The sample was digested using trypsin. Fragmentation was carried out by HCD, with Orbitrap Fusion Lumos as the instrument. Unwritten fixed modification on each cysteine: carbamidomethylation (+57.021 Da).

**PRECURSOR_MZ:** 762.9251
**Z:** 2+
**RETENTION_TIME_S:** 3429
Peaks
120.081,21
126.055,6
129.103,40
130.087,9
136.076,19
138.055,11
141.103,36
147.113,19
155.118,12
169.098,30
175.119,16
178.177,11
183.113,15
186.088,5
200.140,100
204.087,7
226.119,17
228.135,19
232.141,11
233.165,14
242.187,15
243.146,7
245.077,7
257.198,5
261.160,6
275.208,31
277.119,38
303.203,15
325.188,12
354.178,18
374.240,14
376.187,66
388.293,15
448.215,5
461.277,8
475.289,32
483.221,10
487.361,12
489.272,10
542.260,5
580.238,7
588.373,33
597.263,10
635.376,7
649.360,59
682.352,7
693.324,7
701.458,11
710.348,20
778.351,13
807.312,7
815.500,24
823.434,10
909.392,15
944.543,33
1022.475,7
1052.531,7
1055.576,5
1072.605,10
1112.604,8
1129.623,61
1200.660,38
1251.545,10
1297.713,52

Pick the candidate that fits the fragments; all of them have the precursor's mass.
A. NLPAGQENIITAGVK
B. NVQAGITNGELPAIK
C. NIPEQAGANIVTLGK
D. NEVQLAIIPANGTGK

Which one? A, NLPAGQENIITAGVK. Matches among the b and y ions: 16 for A, 1 for B, 8 for C and 1 for D.

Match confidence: high
Peak labels: y1-18 (129.103); y1-17 (130.087); int PA-28 (141.103); y1 (147.113); int PA (169.098); int GQ (186.088); a2 (200.140); int PAG (226.119); b2 (228.135); y3 (303.203); b3 (325.188); int PAGQ (354.178); y4 (374.240); y5 (475.289); int PAGQE (483.221); y6 (588.373); int PAGQEN (597.263); y13^2 (649.360); a7 (682.352); b7-17 (693.324); y7 (701.458); b7 (710.348); y8 (815.500); y9 (944.543); y10-17 (1055.576); y10 (1072.605); y11-17 (1112.604); y11 (1129.623); y12 (1200.660); y13 (1297.713)